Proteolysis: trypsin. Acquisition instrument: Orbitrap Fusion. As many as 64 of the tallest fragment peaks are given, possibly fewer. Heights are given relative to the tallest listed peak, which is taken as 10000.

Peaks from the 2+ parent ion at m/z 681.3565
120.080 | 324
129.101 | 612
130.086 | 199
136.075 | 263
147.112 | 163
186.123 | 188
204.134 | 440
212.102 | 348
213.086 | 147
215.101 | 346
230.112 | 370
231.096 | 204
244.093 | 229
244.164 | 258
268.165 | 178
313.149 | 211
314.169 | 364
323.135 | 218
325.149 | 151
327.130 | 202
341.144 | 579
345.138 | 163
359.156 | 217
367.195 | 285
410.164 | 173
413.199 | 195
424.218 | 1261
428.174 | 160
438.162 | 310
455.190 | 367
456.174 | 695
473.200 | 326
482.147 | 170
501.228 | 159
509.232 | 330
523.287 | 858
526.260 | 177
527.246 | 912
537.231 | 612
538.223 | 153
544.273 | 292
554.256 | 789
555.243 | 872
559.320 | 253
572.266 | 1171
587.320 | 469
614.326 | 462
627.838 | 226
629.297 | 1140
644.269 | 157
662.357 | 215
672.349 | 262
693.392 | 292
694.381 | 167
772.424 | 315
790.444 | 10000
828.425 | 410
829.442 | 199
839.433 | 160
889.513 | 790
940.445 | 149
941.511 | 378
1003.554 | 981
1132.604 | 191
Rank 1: AGTENVPGIVGYGK
Reliability: almost certain, 99%
PTMs: none | Share of listed intensity explained: 73% | Backbone bonds with an ion: 10 of 13 | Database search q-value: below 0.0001 | Stretches of unproven order: A1-T3, G8-I9
Peak identities: y1-18 (129.101) | y1-17 (130.086) | imm Y (136.075) | y1 (147.112) | y2-18 (186.123) | y2 (204.134) | b3-18 (212.102) | internal TE-18 (213.086) | b3 (230.112) | internal TE (231.096) | internal EN (244.093) | internal PGI (268.165) | internal TEN-18 (327.130) | b4-18 (341.144) | internal TEN (345.138) | b4 (359.156) | y3 (367.195) | y4 (424.218) | b5-18 (455.190) | b5-17 (456.174) | b5 (473.200) | y5 (523.287) | a6 (544.273) | b6-18 (554.256) | b6-17 (555.243) | b6 (572.266) | internal PGIVGY (587.320) | precursor-18^2 (672.349) | y7 (693.392) | y8 (790.444) | b9 (839.433) | y9 (889.513) | y10 (1003.554) | y11 (1132.604)